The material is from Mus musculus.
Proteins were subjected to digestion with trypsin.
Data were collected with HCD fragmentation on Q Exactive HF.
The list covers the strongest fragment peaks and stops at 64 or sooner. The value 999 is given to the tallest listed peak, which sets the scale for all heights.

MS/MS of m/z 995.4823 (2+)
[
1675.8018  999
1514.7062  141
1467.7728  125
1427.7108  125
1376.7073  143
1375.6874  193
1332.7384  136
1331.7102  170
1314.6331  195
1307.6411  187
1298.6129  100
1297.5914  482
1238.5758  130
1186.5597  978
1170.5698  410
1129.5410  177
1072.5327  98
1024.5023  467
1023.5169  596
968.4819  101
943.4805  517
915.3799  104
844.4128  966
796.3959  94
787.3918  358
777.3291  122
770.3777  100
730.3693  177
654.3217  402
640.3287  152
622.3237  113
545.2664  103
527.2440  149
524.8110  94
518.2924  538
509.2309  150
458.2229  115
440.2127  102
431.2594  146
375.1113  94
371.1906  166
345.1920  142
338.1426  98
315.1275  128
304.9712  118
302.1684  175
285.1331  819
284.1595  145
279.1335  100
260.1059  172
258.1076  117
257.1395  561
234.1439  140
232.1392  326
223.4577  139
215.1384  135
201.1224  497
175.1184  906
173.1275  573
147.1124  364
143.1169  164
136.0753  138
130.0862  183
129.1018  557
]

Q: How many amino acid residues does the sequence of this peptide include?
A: 21 residues.

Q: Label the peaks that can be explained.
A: 147.11 (y(1) +K), 431.26 (y(4) +GNL), 518.29 (y(5) +S), 730.37 (y(7) +PD), 787.39 (y(8) +G), 844.41 (y(9) +G), 943.48 (y(10) +V), 1072.53 (y(11) +E), 1129.54 (y(12) +G), 1186.56 (y(13) +G), 1314.63 (y(14) +Q), 1427.71 (y(15) +L), 201.12 (b(2) +SL), 302.17 (b(3) +T), 129.10 (y(1)-18), 130.09 (y(1)-17), 1297.59 (y(14)-17), 284.16 (b(3)-18), 371.19 (b(4)-18), 458.22 (b(5)-18), 173.13 (a(2)), 215.14 (int. LT)

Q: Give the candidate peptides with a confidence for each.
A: SLTSSSLQGGEVGGPDSGNLK
Certainty: 99%
Other contenders: none

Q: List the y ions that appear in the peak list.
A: y1, y4, y5, y7, y8, y9, y10, y11, y12, y13, y14 and y15.

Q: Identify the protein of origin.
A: KAT8 regulatory NSL complex subunit 1 (Kansl1, Q80TG1), residues 182 to 202.